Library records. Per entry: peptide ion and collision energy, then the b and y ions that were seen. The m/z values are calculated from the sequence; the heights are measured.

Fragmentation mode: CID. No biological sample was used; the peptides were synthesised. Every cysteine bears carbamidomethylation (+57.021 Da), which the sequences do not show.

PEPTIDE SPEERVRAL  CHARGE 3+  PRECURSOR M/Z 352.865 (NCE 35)
mz:132.102 int:20 y1
mz:185.092 int:77 b2
mz:203.139 int:1 y2
mz:229.658 int:1 y4^2
mz:300.143 int:8 b5^2
mz:307.708 int:38 y5^2
mz:314.135 int:30 b3
mz:359.240 int:4 y3
mz:372.230 int:294 y6^2
mz:427.728 int:87 b7^2
mz:436.751 int:849 y7^2
mz:443.177 int:5 b4
mz:458.309 int:11 y4
mz:463.246 int:72 b8^2
mz:485.277 int:1000 y8^2
mz:599.278 int:1 b5
mz:614.410 int:1 y5
mz:698.347 int:1 b6

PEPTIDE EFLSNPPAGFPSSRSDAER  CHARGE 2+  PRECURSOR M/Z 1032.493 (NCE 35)
mz:304.162 int:1 y2
mz:375.199 int:659 y3
mz:390.202 int:27 b3
mz:477.234 int:8 b4
mz:490.226 int:78 y4
mz:576.276 int:33 y10^2
mz:577.258 int:115 y5
mz:591.277 int:6 b5
mz:604.786 int:26 y11^2
mz:640.305 int:5 y12^2
mz:688.831 int:28 y13^2
mz:733.359 int:28 y6
mz:737.358 int:1000 y14^2
mz:744.367 int:9 b14^2
mz:794.379 int:167 y15^2
mz:820.391 int:59 y7
mz:837.895 int:110 y16^2
mz:845.397 int:7 b16^2
mz:856.420 int:41 b8
mz:894.437 int:110 y17^2
mz:907.423 int:18 y8
mz:913.441 int:50 b9
mz:945.437 int:91 b18^2
mz:1004.476 int:104 y9
mz:1060.510 int:41 b10
mz:1151.544 int:31 y10
mz:1157.563 int:6 b11
mz:1208.565 int:69 y11
mz:1244.595 int:18 b12
mz:1279.603 int:16 y12
mz:1331.627 int:11 b13
mz:1376.655 int:33 y13
mz:1473.708 int:51 y14
mz:1487.728 int:62 b14
mz:1574.760 int:42 b15
mz:1587.751 int:22 y15
mz:1674.783 int:4 y16
mz:1689.787 int:732 b16
mz:1760.824 int:18 b17
mz:1889.866 int:159 b18

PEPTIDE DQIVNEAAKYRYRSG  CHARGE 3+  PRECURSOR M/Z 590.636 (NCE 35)
mz:244.093 int:307 b2
mz:319.172 int:3 y3
mz:319.672 int:6 y5^2
mz:357.177 int:136 b3
mz:401.204 int:19 y6^2
mz:456.245 int:30 b4
mz:465.251 int:20 y7^2
mz:482.236 int:8 y4
mz:485.254 int:3 b9^2
mz:500.770 int:35 y8^2
mz:536.288 int:104 y9^2
mz:570.288 int:13 b5
mz:600.810 int:80 y10^2
mz:638.337 int:9 y5
mz:657.831 int:473 y11^2
mz:699.331 int:57 b6
mz:707.365 int:957 y12^2
mz:726.367 int:7 b12^2
mz:763.907 int:1000 y13^2
mz:770.368 int:11 b7
mz:801.400 int:2 y6
mz:804.418 int:1 b13^2
mz:841.405 int:6 b8
mz:929.495 int:1 y7
mz:969.500 int:1 b9
mz:1000.532 int:2 y8
mz:1071.569 int:1 y9
mz:1132.563 int:1 b10

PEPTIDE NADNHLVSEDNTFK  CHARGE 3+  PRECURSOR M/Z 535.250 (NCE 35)
mz:186.087 int:87 b2
mz:255.140 int:1 y4^2
mz:276.612 int:6 b5^2
mz:294.181 int:10 y2
mz:301.114 int:10 b3
mz:312.653 int:8 y5^2
mz:333.154 int:54 b6^2
mz:377.174 int:8 y6^2
mz:382.688 int:115 b7^2
mz:395.229 int:14 y3
mz:420.690 int:199 y7^2
mz:426.204 int:26 b8^2
mz:470.225 int:29 y8^2
mz:490.725 int:37 b9^2
mz:509.272 int:35 y4
mz:526.767 int:42 y9^2
mz:548.239 int:8 b10^2
mz:552.216 int:40 b5
mz:595.296 int:25 y10^2
mz:605.260 int:8 b11^2
mz:624.299 int:120 y5
mz:652.318 int:134 y11^2
mz:665.300 int:46 b6
mz:709.831 int:1000 y12^2
mz:729.318 int:11 b13^2
mz:745.350 int:289 y13^2
mz:753.341 int:84 y6
mz:764.369 int:62 b7
mz:840.373 int:413 y7
mz:851.401 int:6 b8
mz:939.442 int:69 y8
mz:980.443 int:1 b9
mz:1052.526 int:5 y9
mz:1189.585 int:1 y10

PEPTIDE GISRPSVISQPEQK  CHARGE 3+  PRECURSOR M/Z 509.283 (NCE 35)
mz:147.113 int:6 y1
mz:171.113 int:88 b2
mz:207.627 int:2 b4^2
mz:251.137 int:64 y4^2
mz:256.153 int:6 b5^2
mz:258.145 int:24 b3
mz:275.171 int:35 y2
mz:299.669 int:6 b6^2
mz:315.166 int:26 y5^2
mz:349.203 int:419 b7^2
mz:358.682 int:295 y6^2
mz:404.214 int:13 y3
mz:405.745 int:978 b8^2
mz:414.246 int:100 b4
mz:415.224 int:436 y7^2
mz:449.261 int:332 b9^2
mz:464.759 int:22 y8^2
mz:501.267 int:1000 y4
mz:513.291 int:6 b10^2
mz:556.801 int:126 y10^2
mz:598.331 int:20 b6
mz:626.338 int:51 b12^2
mz:629.325 int:194 y5
mz:634.852 int:35 y11^2
mz:690.367 int:242 b13^2
mz:697.399 int:428 b7
mz:716.357 int:759 y6
mz:734.910 int:2 y13^2
mz:810.483 int:215 b8
mz:829.441 int:196 y7
mz:897.515 int:19 b9
mz:928.510 int:10 y8
mz:1015.542 int:1 y9
mz:1025.574 int:32 b10
mz:1112.595 int:1 y10

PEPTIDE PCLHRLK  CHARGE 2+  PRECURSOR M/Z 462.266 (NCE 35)
mz:147.113 int:188 y1
mz:258.091 int:787 b2
mz:260.197 int:164 y2
mz:277.182 int:172 y4^2
mz:332.671 int:264 b5^2
mz:371.175 int:258 b3
mz:389.213 int:404 b6^2
mz:413.739 int:908 y6^2
mz:416.298 int:1000 y3
mz:508.234 int:179 b4
mz:553.357 int:842 y4
mz:664.335 int:285 b5
mz:666.441 int:996 y5
mz:777.419 int:324 b6
mz:826.472 int:254 y6

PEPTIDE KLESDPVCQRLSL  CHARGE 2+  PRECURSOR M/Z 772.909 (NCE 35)
mz:219.134 int:1 y2
mz:242.186 int:12 b2
mz:332.218 int:8 y3
mz:371.229 int:32 b3
mz:385.208 int:1 b7^2
mz:388.708 int:1 y6^2
mz:438.242 int:2 y7^2
mz:458.261 int:12 b4
mz:465.223 int:1 b8^2
mz:486.768 int:12 y8^2
mz:488.319 int:28 y4
mz:529.253 int:3 b9^2
mz:544.282 int:2 y9^2
mz:573.288 int:416 b5
mz:587.798 int:4 y10^2
mz:607.303 int:47 b10^2
mz:616.378 int:36 y5
mz:652.319 int:8 y11^2
mz:663.845 int:55 b11^2
mz:670.341 int:4 b6
mz:707.361 int:98 b12^2
mz:708.861 int:42 y12^2
mz:776.408 int:44 y6
mz:875.477 int:27 y7
mz:929.440 int:20 b8
mz:972.530 int:1000 y8
mz:1057.498 int:16 b9
mz:1087.556 int:60 y9
mz:1174.589 int:119 y10
mz:1213.599 int:2 b10
mz:1303.631 int:113 y11
mz:1326.683 int:1 b11
mz:1413.715 int:1 b12
mz:1416.715 int:63 y12

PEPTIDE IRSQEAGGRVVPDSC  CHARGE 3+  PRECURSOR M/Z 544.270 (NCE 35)
mz:179.048 int:11 y1
mz:179.116 int:11 b3^2
mz:243.145 int:1 b4^2
mz:266.081 int:11 y2
mz:270.192 int:1 b2
mz:307.666 int:1 b5^2
mz:343.185 int:3 b6^2
mz:371.696 int:1 b7^2
mz:381.107 int:1 y3
mz:400.206 int:1 b8^2
mz:445.213 int:1 y8^2
mz:473.724 int:1 y9^2
mz:478.160 int:188 y4
mz:478.257 int:188 b9^2
mz:509.243 int:1 y10^2
mz:573.764 int:1 y11^2
mz:577.325 int:1000 b11^2
mz:614.326 int:3 b5
mz:625.852 int:5 b12^2
mz:637.793 int:1 y12^2
mz:676.297 int:1 y6
mz:681.309 int:1 y13^2
mz:683.365 int:41 b13^2
mz:685.363 int:2 b6
mz:726.881 int:89 b14^2
mz:742.384 int:1 b7
mz:832.398 int:1 y7
mz:889.420 int:1 y8
mz:946.441 int:1 y9
mz:1017.478 int:1 y10